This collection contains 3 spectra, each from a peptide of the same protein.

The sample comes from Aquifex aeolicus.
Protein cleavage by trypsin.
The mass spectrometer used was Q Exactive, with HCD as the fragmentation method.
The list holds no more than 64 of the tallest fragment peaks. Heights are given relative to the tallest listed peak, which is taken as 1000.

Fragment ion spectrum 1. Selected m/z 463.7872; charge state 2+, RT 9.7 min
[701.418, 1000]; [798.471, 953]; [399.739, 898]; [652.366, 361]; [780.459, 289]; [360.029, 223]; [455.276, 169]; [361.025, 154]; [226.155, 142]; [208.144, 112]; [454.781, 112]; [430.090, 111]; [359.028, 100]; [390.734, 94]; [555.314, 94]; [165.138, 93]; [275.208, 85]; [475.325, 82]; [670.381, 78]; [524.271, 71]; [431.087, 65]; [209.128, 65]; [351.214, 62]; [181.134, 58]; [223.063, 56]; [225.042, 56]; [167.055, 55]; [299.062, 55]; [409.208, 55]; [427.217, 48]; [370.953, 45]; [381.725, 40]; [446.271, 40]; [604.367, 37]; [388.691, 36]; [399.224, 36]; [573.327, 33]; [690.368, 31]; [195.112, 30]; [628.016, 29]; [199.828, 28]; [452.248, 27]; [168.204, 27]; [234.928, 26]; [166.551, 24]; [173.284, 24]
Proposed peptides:
1) KPPESLKK - 99%
Fragment matches:
ion	m/z
internal PP	195.112
b2-18	208.144
b2-17	209.128
b2	226.155
y2	275.208
y6^2+	351.214
b7-18^2+	381.725
b7^2+	390.734
y7^2+	399.739
internal PESL	427.217
b4	452.248
precursor-18^2+	454.781
precursor-17^2+	455.276
y4	475.325
internal PPESL	524.271
internal PESLK	555.314
y5	604.367
b6	652.366
y6	701.418
b7	780.459
y7	798.471

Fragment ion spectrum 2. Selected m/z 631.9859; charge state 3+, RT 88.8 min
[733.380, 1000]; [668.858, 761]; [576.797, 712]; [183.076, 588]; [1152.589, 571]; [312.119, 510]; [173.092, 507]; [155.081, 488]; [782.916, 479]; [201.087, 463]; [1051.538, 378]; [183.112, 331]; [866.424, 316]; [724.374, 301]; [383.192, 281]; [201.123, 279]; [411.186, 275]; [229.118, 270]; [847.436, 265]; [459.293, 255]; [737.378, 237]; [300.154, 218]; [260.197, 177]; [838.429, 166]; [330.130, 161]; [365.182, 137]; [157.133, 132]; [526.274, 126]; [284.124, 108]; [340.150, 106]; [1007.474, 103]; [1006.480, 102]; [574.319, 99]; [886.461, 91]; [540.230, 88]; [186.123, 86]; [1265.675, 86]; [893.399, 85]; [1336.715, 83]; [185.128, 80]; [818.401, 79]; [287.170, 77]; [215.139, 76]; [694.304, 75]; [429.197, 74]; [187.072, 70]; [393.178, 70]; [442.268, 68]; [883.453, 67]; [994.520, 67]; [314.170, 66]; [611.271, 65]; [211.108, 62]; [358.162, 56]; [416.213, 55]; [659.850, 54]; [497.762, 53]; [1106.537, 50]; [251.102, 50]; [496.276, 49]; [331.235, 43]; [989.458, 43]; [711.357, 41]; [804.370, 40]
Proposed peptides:
1) EAEVEAITGKEYDQALK - 99%
Fragment matches:
ion	m/z
internal AI-28	157.133
a2	173.092
b2-18	183.076
internal AI	185.128
internal GK	186.123
b2	201.087
internal EV-28	201.123
internal EV-18	211.108
internal IT	215.139
internal EV	229.118
y2	260.197
internal TGK	287.170
internal AEV	300.154
b3-18	312.119
internal EAI	314.170
b3	330.130
y3	331.235
internal EVE-18	340.150
internal EVE	358.162
b4-18	411.186
internal TGKE	416.213
b4	429.197
y4-17	442.268
y4	459.293
y8^2+	497.762
y9^2+	526.274
b5-18	540.230
y5	574.319
y10^2+	576.797
b6-18	611.271
y12-18^2+	659.850
y12^2+	668.858
y13-18^2+	724.374
y13^2+	733.380
y6	737.378
y14^2+	782.916
y15-18^2+	838.429
y15^2+	847.436
y7	866.424
y8	994.520
y9	1051.538
y10	1152.589
y11	1265.675
y12	1336.715

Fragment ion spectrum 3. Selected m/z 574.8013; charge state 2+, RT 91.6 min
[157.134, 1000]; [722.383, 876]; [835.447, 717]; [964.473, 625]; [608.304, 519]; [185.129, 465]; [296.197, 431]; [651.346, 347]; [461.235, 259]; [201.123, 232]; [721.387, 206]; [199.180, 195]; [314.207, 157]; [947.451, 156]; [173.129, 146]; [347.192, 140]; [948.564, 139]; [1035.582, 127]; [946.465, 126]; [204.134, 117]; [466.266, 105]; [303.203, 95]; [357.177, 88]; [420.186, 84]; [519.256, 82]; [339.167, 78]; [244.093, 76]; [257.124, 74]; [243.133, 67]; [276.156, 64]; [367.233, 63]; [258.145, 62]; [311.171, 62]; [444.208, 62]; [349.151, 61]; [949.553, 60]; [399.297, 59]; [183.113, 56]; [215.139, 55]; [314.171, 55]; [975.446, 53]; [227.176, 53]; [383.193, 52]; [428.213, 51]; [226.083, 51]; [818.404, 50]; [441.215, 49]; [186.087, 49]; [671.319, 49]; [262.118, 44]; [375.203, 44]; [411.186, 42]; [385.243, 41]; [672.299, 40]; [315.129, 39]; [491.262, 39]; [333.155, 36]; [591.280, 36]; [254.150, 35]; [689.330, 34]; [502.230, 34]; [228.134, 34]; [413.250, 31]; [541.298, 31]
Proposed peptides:
1) ALENLFNAEK - 99%
Fragment matches:
ion	m/z
a2	157.134
b2	185.129
internal NA	186.087
internal LE-28	215.139
internal EN-18	226.083
internal NL	228.134
internal LE	243.133
internal EN	244.093
y2-18	258.145
internal FN	262.118
y2	276.156
b3	314.171
internal NAE	315.129
internal FNA	333.155
internal LEN-18	339.167
y3	347.192
internal LEN	357.177
internal NLF	375.203
b4-17	411.186
b4	428.213
y4-17	444.208
y4	461.235
b5	541.298
y5-17	591.280
y5	608.304
y6	721.387
y7-17	818.404
y8-18	946.465
y8-17	947.451
y8	964.473
Probably mixed in: LSLIAGQYVGK [z=2] - b2 201.123, y2 204.134, y3 303.203, b3 314.207, y4 466.266, y6 651.346, y7 722.383, y10 1035.582

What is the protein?
Uncharacterized protein (aq_809, O66992).

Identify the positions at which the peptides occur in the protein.
KPPESLKK (23-30), EAEVEAITGKEYDQALK (210-226), ALENLFNAEK (227-236).

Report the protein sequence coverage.
Sequence coverage: 35/272 residues, 13%.